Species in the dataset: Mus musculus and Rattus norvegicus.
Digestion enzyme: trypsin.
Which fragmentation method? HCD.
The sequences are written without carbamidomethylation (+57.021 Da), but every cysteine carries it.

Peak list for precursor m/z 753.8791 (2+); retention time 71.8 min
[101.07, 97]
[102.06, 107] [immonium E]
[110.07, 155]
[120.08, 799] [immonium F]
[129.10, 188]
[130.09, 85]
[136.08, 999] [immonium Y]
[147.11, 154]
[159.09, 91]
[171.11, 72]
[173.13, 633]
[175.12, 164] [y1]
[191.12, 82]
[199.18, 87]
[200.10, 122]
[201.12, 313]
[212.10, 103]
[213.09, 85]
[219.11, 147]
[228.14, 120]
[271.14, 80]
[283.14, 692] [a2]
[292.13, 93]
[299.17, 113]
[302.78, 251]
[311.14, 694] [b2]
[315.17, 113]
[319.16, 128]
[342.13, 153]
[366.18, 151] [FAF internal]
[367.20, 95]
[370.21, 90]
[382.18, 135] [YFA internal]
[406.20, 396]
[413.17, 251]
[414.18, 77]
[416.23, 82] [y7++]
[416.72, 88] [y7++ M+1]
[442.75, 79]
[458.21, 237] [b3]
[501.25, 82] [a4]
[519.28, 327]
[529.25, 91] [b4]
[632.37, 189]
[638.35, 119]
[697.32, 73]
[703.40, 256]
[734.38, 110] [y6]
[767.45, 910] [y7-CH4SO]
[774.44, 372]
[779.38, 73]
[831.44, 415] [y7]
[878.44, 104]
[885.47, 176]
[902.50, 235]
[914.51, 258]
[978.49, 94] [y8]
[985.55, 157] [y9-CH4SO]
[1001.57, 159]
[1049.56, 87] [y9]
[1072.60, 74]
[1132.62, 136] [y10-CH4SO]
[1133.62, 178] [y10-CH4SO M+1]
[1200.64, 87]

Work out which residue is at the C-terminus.
Arginine (R)

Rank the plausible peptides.
* FYFAFPGEILM[+15.9949]R, probability 0.99
Likely interfering peptide: SINPDEAVAYGAAVQAAILSGDK (3+, m/z 754.06): y1 = 147.11, b2 = 201.12, b3 = 315.17, y3 = 319.16, y4 = 406.20, y5 = 519.28, y7 = 703.40, y8 = 774.44, y9 = 902.50, y10 = 1001.57, y11 = 1072.60